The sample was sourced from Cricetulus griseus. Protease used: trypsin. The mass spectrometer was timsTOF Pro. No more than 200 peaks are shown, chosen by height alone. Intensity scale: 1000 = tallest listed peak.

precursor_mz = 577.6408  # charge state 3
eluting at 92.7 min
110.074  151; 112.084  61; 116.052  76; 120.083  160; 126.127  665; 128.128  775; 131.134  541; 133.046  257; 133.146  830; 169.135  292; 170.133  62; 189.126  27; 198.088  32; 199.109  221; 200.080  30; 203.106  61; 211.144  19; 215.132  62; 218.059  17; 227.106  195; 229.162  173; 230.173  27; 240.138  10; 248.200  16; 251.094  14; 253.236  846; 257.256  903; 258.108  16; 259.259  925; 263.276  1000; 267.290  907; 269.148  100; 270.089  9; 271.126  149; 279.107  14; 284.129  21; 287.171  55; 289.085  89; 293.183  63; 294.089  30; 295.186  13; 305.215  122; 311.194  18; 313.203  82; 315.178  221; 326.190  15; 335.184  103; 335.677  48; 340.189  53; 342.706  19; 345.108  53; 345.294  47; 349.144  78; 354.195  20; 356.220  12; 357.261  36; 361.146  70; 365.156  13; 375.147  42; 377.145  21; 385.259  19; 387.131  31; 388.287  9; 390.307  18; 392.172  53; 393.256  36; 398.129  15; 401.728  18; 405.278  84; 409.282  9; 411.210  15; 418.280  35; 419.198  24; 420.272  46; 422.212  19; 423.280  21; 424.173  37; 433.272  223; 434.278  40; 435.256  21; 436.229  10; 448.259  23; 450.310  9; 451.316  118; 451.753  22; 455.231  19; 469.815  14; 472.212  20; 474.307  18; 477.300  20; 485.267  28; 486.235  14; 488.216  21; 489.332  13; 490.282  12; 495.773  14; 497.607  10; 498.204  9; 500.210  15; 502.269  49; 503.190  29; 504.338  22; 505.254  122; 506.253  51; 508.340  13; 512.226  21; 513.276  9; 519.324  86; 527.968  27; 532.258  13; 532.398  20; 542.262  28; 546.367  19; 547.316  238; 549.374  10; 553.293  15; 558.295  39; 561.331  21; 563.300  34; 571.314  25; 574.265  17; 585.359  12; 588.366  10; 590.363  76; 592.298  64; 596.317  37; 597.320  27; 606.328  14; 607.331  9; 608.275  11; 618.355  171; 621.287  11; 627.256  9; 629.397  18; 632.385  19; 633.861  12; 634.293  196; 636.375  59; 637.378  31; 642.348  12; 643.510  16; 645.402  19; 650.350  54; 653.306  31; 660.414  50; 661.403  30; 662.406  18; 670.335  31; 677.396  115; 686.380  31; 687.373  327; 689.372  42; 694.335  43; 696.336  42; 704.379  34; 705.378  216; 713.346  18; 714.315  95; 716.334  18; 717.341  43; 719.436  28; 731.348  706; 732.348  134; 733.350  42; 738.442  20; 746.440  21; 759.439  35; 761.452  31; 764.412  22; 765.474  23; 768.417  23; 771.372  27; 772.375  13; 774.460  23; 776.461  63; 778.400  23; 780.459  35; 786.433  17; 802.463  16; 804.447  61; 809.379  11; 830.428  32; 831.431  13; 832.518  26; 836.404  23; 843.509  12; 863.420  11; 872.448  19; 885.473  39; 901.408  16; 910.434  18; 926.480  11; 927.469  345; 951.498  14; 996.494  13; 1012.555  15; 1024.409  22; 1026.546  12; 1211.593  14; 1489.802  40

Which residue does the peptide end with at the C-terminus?
R (arginine).

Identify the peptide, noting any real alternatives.
#1 (tmtpro)-QNASVPVPELC(cam)GR (confident, 99%)

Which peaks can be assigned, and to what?
126.127 = reporter ion, 128.128 = reporter ion, 131.134 = reporter ion, 133.146 = reporter ion, 305.215 = intact tag, 375.147 = y_3-NH3, 392.172 = y_3, 405.278 = a_1, 433.272 = b_1, 434.278 = b_1 iso1, 455.231 = y_8-H2O(2+), 505.254 = y_4, 506.253 = y_4 iso1, 519.324 = a_2, 547.316 = b_2, 590.363 = a_3, 618.355 = b_3, 634.293 = y_5, 687.373 = b_4-H2O, 696.336 = PVPELC(cam) internal, 705.378 = b_4, 713.346 = y_6-H2O, 714.315 = y_6-NH3, 731.348 = y_6, 732.348 = y_6 iso1, 733.350 = y_6 iso2, 776.461 = a_5, 786.433 = b_5-H2O, 804.447 = b_5, 830.428 = y_7, 831.431 = y_7 iso1, 910.434 = y_8-NH3, 927.469 = y_8, 1026.546 = y_9

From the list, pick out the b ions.
b1, b2, b3, b4 and b5.

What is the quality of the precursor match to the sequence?
Calculation gives m/z 577.6441, hence an error of -5.8 ppm.